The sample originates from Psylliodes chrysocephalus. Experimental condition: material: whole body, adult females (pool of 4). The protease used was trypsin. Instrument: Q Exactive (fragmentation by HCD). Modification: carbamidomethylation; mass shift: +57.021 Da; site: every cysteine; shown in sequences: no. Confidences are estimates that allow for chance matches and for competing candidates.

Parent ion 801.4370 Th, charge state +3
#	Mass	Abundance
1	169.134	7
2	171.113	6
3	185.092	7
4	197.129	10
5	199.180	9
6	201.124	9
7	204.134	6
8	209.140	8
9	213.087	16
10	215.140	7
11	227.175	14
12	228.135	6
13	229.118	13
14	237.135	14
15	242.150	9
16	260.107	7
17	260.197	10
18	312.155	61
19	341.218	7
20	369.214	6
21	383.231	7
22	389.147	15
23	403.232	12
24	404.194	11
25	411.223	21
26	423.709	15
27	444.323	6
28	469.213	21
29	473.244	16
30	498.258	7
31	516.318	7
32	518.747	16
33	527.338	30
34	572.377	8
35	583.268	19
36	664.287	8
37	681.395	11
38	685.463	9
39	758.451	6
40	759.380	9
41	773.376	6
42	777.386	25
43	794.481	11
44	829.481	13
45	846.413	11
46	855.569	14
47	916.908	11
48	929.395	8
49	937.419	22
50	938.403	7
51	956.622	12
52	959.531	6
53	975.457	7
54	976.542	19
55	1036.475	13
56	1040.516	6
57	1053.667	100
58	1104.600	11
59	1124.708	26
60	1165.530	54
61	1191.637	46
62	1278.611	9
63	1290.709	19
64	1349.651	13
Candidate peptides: {"HVPENSICVEIAPTGLLQAILK": "fairly high"}
PTMs: only the fixed ones; Formula: C107H180N28O32S; Mass error: -6.1 ppm; Bond coverage: 13 of 21; Protein match: Fatty acid synthase (PSYICH_LOCUS15116, A0A9P0DBQ1); Residues: 765-786; Organism: Psylliodes chrysocephalus; Observed mass: 2401.289 Da; Order taken from the database: H1-V2, P3-I7, G15-L16, A19-I20, L21-K22
Assignments:
y2: 260.20
y4: 444.32
y5: 572.38
y6: 685.46
y8: 855.57
y9: 956.62
y10: 1053.67
y10^2+: 527.34
y11: 1124.71
b2: 237.14
b7: 777.39
b8: 937.42
b8^2+: 469.21
b9^2+: 518.75
b10: 1165.53
b10^2+: 583.27
b11: 1278.61
b12: 1349.65
b7-H2O: 759.38
a2: 209.14
VP-CO internal: 169.13
GL internal: 171.11
VP internal: 197.13
LL-CO internal: 199.18
SI internal: 201.12
LL internal: 227.18
VE internal: 229.12
LQ internal: 242.15
CV internal: 260.11
PTGL internal: 369.21
IAPT internal: 383.23
CVE internal: 389.15
EIAP internal: 411.22